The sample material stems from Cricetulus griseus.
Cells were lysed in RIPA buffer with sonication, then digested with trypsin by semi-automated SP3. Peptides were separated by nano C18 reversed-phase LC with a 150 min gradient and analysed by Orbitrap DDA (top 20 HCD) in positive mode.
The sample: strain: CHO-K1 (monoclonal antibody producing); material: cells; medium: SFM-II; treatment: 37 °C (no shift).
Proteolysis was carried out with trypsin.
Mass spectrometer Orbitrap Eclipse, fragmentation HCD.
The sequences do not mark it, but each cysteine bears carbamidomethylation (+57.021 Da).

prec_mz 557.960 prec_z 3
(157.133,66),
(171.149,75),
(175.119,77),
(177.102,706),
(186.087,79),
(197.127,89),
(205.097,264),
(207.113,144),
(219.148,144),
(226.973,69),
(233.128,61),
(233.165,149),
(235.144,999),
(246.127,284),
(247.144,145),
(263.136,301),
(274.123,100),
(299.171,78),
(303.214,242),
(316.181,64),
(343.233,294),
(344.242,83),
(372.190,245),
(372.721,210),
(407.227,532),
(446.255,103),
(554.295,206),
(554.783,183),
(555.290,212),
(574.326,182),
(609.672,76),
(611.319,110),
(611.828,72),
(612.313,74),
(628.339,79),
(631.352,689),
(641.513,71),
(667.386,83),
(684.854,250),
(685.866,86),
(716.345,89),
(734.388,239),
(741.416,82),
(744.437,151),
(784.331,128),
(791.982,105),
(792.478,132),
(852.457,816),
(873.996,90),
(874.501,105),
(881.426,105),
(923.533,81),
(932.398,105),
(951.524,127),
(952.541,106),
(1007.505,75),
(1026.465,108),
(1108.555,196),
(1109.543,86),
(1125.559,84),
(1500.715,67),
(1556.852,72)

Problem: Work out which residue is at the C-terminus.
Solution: Lysine [K].

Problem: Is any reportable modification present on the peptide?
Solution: None.

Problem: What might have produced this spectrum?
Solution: GFVFITYKEEDPVK
Conf.: 99%

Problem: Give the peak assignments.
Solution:
  177.102 a2
  205.097 b2
  343.233 y3
  554.783 y9^2+
  611.319 y10^2+
  684.854 y11^2+
  716.345 y6
  734.388 y12^2+
  1007.505 y8
  1108.555 y9
Likely interfering peptide: YVANLFPYK (2+), giving b2 263.136, y3 407.227, y4 554.295, y7 852.457, y8 951.524